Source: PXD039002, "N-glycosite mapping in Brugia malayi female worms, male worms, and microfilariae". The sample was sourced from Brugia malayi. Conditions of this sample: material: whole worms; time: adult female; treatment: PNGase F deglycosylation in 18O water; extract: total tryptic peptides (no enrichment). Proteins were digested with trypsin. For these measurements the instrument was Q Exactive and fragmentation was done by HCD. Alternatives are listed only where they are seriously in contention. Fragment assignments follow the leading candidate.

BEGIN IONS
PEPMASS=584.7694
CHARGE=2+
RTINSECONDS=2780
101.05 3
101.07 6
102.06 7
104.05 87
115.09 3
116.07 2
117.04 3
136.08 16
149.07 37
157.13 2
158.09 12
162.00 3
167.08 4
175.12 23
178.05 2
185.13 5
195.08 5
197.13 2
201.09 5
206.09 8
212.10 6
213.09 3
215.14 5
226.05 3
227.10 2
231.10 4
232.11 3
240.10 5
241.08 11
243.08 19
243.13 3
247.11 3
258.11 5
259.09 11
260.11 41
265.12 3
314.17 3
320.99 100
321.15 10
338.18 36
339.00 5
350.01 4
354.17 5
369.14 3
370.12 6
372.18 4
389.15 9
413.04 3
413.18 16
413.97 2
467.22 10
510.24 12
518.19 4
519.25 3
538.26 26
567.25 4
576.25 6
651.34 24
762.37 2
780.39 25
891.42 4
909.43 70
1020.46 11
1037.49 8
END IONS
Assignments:
m/z 104.05: immonium M
m/z 909.43: y7+
m/z 260.11: b2+
m/z 338.18: y2+
m/z 538.26: y4+
m/z 780.39: y6+
m/z 651.34: y5+
m/z 175.12: y1+
m/z 243.08: b2-NH3+
m/z 136.08: immonium Y
m/z 510.24: y8-H2O++
m/z 158.09: y1-NH3+
m/z 1020.46: y8-NH3+
m/z 241.08: EE-H2O internal
m/z 259.09: EE internal
m/z 321.15: y2-NH3+
m/z 467.22: y3+
m/z 389.15: b3+
m/z 1037.49: y8+
m/z 102.06: immonium E
m/z 101.07: immonium Q
m/z 576.25: p-NH3++
m/z 258.11: QE internal
m/z 201.09: AE internal
m/z 215.14: EL-CO internal
m/z 185.13: LA internal
m/z 240.10: QE-H2O internal
m/z 354.17: EEL-H2O internal
m/z 231.10: EE-CO internal
m/z 891.42: y7-H2O+
m/z 518.19: b4+
m/z 372.18: EEL internal
m/z 243.13: EL internal
m/z 232.11: a2+
m/z 519.25: y8++
m/z 314.17: ELA internal
m/z 762.37: y6-H2O+
m/z 157.13: LA-CO internal
First choice: MQEELAEYR (confident, 99%)
Elemental formula: C49H77N13O18S
Calculated monoisotopic mass: 1167.5230 Da
Precursor mass error: +1.0 ppm
Share of listed intensity explained: 70%
Order not shown by the fragments: none